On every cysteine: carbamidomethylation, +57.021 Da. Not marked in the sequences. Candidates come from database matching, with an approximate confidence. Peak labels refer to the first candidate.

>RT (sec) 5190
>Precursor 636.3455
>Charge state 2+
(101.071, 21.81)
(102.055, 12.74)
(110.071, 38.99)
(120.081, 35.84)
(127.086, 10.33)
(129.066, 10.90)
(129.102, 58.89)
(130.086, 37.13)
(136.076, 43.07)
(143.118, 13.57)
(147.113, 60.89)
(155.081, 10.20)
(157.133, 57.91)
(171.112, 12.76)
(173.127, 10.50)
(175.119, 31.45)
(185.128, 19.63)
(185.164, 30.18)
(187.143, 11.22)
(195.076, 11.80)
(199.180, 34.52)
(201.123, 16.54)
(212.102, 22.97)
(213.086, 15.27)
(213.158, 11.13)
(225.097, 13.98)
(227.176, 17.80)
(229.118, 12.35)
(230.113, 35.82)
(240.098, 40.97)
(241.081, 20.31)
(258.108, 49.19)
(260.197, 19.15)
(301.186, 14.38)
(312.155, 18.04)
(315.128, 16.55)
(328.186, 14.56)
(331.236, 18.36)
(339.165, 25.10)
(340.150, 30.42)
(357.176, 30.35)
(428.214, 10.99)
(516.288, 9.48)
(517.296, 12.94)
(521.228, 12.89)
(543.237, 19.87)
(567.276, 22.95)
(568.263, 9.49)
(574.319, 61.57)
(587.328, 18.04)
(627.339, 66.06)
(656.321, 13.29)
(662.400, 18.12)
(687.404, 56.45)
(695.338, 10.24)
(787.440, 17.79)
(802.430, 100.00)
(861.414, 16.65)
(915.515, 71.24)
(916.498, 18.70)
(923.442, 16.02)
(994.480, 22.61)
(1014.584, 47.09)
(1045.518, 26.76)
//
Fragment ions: y1 +K 147.11 | y2 +I 260.20 | y3 +A 331.24 | y5 +GE 517.30 | y6 +G 574.32 | y7 +L 687.40 | y8 +D 802.43 | y9 +I 915.52 | y10 +V 1014.58 | b2 +QE 258.11 | b3 +V 357.18 | y1-H2O 129.10 | y1-NH3 130.09 | b2-H2O 240.10 | b2-NH3 241.08 | b3-H2O 339.17 | b3-NH3 340.15 | b5-H2O 567.28 | b5-NH3 568.26 | b9-H2O 923.44 | b10-H2O 994.48 | a1 101.07 | a2 230.11 | p-H2O²⁺ 627.34 | int. LG-CO 143.12 | int. AI-CO 157.13 | int. LG 171.11 | int. AI 185.13 | int. VI-CO 185.16 | int. EV-CO 201.12 | int. VI 213.16 | int. EV 229.12 | int. GGEA 315.13 | int. VID 328.19 | immonium E 102.06
Proposed sequence: QEVIDLGGEAIK
Estimated probability: 0.99
Other contenders: nothing close
Formula: C55H94N14O20 | Monoisotopic mass: 1270.6769 Da | Intensity explained: 68% | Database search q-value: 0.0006 | Specificity: one end was not made by the enzyme | Order not fixed by the main ion series: Q1-E2, G8-E9

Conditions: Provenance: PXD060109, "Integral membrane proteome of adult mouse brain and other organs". The sample was prepared from Mus musculus. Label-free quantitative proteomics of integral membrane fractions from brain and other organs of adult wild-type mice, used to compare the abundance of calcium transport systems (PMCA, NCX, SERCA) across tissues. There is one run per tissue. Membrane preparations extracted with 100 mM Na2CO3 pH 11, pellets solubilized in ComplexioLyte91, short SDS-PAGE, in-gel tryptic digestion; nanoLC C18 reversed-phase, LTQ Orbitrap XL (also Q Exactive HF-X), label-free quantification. Recorded for this sample: genotype: wild type; material: spleen; extract: integral membrane fraction (carbonate-extracted); time: adult. Proteolytic enzyme: trypsin.